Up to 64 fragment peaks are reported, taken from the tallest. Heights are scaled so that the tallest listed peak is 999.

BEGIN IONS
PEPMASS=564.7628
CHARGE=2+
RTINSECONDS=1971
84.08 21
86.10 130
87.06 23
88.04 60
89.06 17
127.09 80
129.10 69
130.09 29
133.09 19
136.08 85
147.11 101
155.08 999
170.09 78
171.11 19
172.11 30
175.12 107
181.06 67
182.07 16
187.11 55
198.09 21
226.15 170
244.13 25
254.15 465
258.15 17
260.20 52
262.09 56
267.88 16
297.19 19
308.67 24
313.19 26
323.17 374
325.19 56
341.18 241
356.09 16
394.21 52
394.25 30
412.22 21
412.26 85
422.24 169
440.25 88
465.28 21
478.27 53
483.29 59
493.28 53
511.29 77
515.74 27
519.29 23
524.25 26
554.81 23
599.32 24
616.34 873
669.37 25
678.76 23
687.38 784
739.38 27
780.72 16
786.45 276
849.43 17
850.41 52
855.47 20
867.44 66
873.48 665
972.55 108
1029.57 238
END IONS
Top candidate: NM[Oxidation]QNFSMLK, fairly confident
Molecular formula: C47H77N13O15S2
Theoretical neutral mass: 1127.5104 Da
Matched intensity: 9%
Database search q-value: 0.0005
Protein match: Carboxysome formation protein (ccmA, P72864)
Precursor neutral mass: 1127.511 Da
Order not shown by the fragments: N1-M2, N4-F5, S6-M7
Identified fragments: [(84.08, "immonium K-NH3"), (86.10, "immonium L/I"), (87.06, "a1"), (129.10, "y1-H2O"), (130.09, "y1-NH3"), (147.11, "y1"), (198.09, "b2-CH4SO"), (260.20, "y2"), (262.09, "b2"), (478.27, "y4"), (739.38, "y6"), (849.43, "y7-H2O"), (850.41, "y7-NH3"), (867.44, "y7")]

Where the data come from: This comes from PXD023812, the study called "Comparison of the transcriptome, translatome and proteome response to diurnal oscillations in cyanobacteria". The specimen is from Synechocystis sp. PCC 6803 substr. GT-I. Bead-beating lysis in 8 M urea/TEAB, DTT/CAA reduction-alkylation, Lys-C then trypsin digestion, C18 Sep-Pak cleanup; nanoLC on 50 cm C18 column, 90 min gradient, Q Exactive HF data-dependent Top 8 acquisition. Sample details: strain: PCC 6803 substrain GT-I; material: cells; medium: BG-11; setting: turbidostat photobioreactor, artificial day-night light regime, 7% CO2. Protease: trypsin. Spectra were acquired by HCD fragmentation; the instrument was Q Exactive HF.